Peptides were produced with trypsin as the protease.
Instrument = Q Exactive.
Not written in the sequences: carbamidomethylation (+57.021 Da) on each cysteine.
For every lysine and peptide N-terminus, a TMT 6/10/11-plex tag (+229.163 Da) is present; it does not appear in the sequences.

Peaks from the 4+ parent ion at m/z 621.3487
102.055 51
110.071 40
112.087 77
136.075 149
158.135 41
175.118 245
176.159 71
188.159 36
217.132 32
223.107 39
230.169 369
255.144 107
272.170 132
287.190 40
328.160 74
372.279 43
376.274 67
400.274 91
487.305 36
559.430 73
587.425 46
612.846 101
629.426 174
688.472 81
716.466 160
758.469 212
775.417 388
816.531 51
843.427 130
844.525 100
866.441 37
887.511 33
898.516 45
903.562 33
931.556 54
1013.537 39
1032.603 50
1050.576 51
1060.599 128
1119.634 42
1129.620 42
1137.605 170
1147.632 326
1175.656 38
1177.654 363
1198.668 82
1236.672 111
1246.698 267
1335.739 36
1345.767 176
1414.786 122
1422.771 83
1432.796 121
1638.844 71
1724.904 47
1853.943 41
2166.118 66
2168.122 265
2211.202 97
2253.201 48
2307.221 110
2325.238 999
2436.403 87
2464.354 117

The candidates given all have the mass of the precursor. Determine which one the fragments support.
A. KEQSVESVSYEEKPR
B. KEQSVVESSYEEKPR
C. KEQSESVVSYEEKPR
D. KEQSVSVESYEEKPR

C, peptide KEQSESVVSYEEKPR. Ion matches (b and y): 19 for A, 17 for B, 23 for C and 17 for D.

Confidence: 99%
Fragment assignments: 102.055: imm E; 112.087: imm R-17; 136.075: imm Y; 175.118: y1; 230.169: tag ion; 255.144: y2-17; 272.170: y2; 487.305: EK internal; 559.430: a1; 587.425: b1; 629.426: y3; 688.472: a2; 716.466: b2; 758.469: y4; 816.531: a3; 844.525: b3; 887.511: y5; 903.562: a4; 931.556: b4; 1032.603: a5; 1050.576: y6; 1060.599: b5; 1119.634: a6; 1129.620: b6-18; 1137.605: y7; 1147.632: b6; 1236.672: y8; 1246.698: b7; 1335.739: y9; 1345.767: b8; 1414.786: b9-18; 1422.771: y10; 1432.796: b9; 1638.844: y12; 1724.904: b11; 1853.943: b12; 2211.202: b13